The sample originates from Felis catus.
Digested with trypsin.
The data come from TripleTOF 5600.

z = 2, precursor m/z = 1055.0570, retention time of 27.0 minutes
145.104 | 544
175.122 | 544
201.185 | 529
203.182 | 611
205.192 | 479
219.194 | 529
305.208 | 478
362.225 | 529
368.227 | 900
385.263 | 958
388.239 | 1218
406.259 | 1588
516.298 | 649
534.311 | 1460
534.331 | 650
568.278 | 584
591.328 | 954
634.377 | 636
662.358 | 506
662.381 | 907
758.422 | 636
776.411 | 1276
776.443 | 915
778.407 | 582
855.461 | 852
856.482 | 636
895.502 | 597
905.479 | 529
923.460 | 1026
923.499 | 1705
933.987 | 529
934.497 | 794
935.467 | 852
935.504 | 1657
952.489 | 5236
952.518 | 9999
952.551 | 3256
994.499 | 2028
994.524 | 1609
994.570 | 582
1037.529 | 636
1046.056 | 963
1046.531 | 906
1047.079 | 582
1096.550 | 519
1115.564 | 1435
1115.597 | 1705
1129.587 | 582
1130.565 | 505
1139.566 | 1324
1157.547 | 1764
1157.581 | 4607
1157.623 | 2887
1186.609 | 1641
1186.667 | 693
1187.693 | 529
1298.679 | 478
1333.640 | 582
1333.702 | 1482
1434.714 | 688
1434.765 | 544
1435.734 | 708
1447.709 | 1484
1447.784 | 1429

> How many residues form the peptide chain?
Peptide length = 17 residues.

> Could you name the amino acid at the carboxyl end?
R, arginine.

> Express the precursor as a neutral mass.
With 1.00728 as the proton mass, (m/z − 1.00728) × 2 = 2108.099 Da.

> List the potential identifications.
#1 [iTRAQ8plex]-TQGANFAYPPGSTQPIR (prob. 0.99)

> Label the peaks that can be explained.
175.122	y1
385.263	y3
758.422	y7
855.461	y8
952.518	y9
1115.597	y10
1186.609	y11
1333.702	y12
1447.709	y13
406.259	b1
534.311	b2
662.381	b4
776.411	b5
923.499	b6
994.524	b7
1157.581	b8
368.227	y3-17
934.497	y9-18
935.504	y9-17
516.298	b2-18
905.479	b6-18
1139.566	b8-18
634.377	a4
1129.587	a8
1046.056	prec-18^2
1046.531	prec-17^2

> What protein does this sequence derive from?
Heparan sulfate proteoglycan 2 (HSPG2, A0ABI8AJX6), residues 2356 to 2372.